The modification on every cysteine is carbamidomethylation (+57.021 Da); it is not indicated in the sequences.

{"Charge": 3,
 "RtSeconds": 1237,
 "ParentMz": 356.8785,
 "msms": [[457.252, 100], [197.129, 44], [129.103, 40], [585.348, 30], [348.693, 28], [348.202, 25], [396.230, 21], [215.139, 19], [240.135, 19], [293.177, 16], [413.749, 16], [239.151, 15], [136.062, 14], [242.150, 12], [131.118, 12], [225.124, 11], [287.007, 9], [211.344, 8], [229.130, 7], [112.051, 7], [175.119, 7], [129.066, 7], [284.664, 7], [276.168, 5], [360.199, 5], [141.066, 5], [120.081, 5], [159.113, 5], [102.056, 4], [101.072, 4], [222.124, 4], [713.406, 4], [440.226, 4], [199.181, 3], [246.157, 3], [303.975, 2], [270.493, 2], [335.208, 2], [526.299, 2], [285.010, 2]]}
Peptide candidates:
- ELLQKPNAR, 0.99
Share of listed intensity explained: 53%
Bond coverage: 7 of 8
From protein: Metabotropic glutamate receptor 3 (Grm3, Q9QYS2)
Species: Mus musculus
Residues the ladder does not order: E1-L2
Labelled peaks: 175.12: y1 +R, 246.16: y2 +A, 360.20: y3 +N, 457.25: y4 +P, 229.13: y4(2+), 585.35: y5 +K, 293.18: y5(2+), 713.41: y6 +Q, 413.75: y7(2+) +L, 276.17: y7(3+), 440.23: y4-NH3, 284.66: y5-NH3(2+), 348.69: y6-NH3(2+), 225.12: b2-H2O, 102.06: a1, 215.14: a2, 242.15: internal-LQ, 101.07: imm. Q

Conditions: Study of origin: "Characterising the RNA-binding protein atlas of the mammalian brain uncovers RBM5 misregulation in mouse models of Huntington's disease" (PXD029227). The sample was prepared from Mus musculus. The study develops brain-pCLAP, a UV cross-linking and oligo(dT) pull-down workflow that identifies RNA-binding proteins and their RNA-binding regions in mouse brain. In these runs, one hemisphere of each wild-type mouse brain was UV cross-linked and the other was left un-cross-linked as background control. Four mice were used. Recorded for this sample: material: brain hemisphere dissociated cells; genotype: wild type (R6/2 littermate); treatment: UV cross-linked (254 nm); extract: oligo(dT) pull-down of RNA-bound peptides; method: Q Exactive HF, C18 nanoLC, DDA. Peptides were generated by digestion with trypsin. Acquired with HCD fragmentation.